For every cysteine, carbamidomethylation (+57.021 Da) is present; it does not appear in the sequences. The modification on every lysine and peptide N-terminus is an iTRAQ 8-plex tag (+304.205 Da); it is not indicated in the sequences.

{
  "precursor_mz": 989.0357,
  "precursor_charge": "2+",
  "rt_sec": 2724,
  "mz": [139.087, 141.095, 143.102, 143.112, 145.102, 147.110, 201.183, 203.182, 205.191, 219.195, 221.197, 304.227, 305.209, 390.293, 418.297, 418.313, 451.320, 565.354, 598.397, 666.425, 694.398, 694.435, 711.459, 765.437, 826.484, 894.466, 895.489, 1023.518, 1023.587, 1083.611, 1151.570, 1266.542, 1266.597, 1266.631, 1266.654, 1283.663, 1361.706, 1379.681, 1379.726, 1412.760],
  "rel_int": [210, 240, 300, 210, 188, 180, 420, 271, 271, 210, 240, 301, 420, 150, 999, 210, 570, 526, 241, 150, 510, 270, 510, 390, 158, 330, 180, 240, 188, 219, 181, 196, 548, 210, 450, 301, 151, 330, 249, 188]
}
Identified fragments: 451.320 (y1); 598.397 (y2); 711.459 (y3); 826.484 (y4); 1083.611 (y6); 1283.663 (y8); 418.297 (b1); 565.354 (b2); 694.398 (b3); 765.437 (b4); 894.466 (b5); 1023.518 (b6); 1151.570 (b7); 1266.631 (b8); 1379.681 (b9); 694.435 (y3-NH3); 1266.654 (y8-NH3); 1361.706 (b9-H2O); 390.293 (a1); 666.425 (a3); 305.209 (whole tag)
Peptide call: LFEAEEQDLFK, confident, 99%
Calculated mass: 1976.0716 Da; Cleavages seen: 10 of 10; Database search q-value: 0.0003; Protein: EH domain-containing protein 1 (MAP4K2, A0ABI8AQW1); Position in protein: 284-294; Precursor neutral mass: 1976.057 Da; Order taken from the database: none

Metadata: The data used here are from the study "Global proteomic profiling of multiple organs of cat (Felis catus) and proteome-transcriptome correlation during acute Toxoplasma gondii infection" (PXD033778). The sample was obtained from Felis catus. Sample conditions: time: 7 days post-infection. For digestion, trypsin was used. Tandem mass spectra were obtained on TripleTOF 5600.